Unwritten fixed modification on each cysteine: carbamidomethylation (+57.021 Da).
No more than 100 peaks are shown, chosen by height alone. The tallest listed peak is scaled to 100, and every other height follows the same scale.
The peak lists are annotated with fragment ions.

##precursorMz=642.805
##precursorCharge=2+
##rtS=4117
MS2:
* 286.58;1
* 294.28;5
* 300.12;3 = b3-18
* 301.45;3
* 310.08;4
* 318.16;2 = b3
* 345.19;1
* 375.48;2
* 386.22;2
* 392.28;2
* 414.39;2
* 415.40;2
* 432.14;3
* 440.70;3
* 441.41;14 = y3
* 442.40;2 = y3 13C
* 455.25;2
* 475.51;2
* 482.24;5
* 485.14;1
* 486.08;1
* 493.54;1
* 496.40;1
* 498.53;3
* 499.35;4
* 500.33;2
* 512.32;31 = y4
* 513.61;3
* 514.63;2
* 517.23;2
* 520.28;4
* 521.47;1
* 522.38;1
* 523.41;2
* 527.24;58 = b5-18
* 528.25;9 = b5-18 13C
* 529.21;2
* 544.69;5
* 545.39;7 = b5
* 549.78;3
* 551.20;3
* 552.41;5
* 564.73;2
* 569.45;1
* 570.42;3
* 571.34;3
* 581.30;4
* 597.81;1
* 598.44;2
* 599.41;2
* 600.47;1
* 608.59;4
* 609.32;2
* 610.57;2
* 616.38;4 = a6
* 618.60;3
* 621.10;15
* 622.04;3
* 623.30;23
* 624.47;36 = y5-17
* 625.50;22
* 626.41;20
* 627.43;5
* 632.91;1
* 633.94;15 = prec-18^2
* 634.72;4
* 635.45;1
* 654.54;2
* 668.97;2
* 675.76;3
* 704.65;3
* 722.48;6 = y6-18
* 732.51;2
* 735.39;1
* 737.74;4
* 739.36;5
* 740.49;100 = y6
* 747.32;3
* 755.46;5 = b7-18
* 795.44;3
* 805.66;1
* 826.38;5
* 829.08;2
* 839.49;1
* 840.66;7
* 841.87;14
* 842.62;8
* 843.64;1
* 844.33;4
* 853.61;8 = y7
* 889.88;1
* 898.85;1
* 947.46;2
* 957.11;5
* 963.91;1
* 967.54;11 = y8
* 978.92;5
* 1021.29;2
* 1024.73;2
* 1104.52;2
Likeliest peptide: EGMNIVEAMER(+6) - secure
Elemental formula: C45[13C]6H87N15O19S2
Bonds covered: 5 of 10
Protein's organism: Mus musculus

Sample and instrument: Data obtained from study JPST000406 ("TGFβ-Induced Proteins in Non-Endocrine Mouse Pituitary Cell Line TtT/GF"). The sample originates from Mus musculus. Recorded for this sample: strain: TtT/GF; material: cultured cells; silac mix: vehicle (light) and TGFβ (heavy); fraction: fraction 3. The peptides result from digestion with trypsin. Measurements were performed with LTQ Orbitrap as the instrument. Fragment m/z values are accurate only to about 0.5.